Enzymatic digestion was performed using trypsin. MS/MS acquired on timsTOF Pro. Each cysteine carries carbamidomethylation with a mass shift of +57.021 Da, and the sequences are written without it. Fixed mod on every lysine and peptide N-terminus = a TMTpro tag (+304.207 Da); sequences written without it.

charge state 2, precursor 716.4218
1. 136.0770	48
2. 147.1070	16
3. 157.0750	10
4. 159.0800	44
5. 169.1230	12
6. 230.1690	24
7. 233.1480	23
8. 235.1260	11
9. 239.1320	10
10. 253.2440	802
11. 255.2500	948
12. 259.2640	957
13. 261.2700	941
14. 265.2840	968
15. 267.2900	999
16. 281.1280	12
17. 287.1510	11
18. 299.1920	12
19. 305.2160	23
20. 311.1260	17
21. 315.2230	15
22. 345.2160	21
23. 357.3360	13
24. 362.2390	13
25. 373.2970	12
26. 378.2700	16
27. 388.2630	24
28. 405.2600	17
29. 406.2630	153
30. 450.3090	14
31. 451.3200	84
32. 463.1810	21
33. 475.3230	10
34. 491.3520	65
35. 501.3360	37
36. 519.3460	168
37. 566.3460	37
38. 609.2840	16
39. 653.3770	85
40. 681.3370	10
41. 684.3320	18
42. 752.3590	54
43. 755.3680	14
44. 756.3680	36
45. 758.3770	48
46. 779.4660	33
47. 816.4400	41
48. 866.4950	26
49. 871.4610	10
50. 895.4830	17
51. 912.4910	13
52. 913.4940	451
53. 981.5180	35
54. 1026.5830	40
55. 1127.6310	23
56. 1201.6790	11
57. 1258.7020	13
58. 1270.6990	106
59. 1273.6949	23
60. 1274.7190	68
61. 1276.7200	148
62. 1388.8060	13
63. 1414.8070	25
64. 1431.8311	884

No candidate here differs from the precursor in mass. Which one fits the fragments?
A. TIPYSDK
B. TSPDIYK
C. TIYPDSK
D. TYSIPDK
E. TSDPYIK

TIPYSDK, candidate A.

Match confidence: very strong, 99%
Assigned peaks: Y immonium = 136.08 | cleaved tag = 305.22 | a1 = 378.27 | b1 = 406.26 | y1 = 451.32 | a2 = 491.35 | b2-H2O = 501.34 | b2 = 519.35 | y2 = 566.35 | y3 = 653.38 | b4 = 779.47 | y4 = 816.44 | b5 = 866.50 | y5-H2O = 895.48 | y5 = 913.49 | b6 = 981.52 | y6 = 1026.58 | p = 1431.83